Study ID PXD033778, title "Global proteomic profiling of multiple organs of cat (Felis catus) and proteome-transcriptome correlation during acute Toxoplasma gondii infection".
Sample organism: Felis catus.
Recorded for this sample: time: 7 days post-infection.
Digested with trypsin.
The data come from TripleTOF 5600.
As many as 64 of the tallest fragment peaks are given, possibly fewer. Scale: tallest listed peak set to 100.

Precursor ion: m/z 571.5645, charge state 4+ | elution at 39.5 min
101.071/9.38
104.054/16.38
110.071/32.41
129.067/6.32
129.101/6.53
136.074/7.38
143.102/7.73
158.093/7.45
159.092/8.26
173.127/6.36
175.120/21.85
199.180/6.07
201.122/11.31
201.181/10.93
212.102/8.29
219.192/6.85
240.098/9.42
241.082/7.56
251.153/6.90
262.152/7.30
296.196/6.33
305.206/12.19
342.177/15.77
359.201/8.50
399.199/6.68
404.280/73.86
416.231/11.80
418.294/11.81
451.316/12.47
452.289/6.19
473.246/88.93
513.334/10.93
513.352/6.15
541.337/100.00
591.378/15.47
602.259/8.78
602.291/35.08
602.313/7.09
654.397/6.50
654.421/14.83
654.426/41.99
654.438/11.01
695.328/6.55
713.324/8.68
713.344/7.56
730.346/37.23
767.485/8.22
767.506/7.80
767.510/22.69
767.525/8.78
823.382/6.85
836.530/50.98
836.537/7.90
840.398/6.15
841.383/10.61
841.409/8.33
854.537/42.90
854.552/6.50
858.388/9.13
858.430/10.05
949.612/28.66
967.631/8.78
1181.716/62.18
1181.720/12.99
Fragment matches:
101.07: imm. Q
104.05: imm. M
110.07: imm. H
158.09: y1-NH3+
173.13: int LS-CO
175.12: y1+
201.12: int LS
212.10: int GGP
262.15: y2+
342.18: y3-NH3+
359.20: y3+
399.20: y4-NH3+
404.28: b1+
416.23: y4+
473.25: y5+
513.35: a2+
541.34: b2+
602.29: y6+
654.43: b3+
713.32: y7-NH3+
730.35: y7+
767.51: b4+
836.53: b5-H2O+
840.40: y8-H2O+
841.38: y8-NH3+
854.54: b5+
949.61: b6-H2O+
967.63: b6+
1181.72: b8+
Likeliest peptide: (+304.21)-VHLLSLVDLMQQEGGPSR
Assignment confidence: confident
Precursor error: -3.1 ppm
Explained intensity: 67%
Bond coverage: 14 of 17
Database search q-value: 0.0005
Precursor neutral mass: 2282.229 Da
Stretches of unproven order: V7-D8, L9-Q11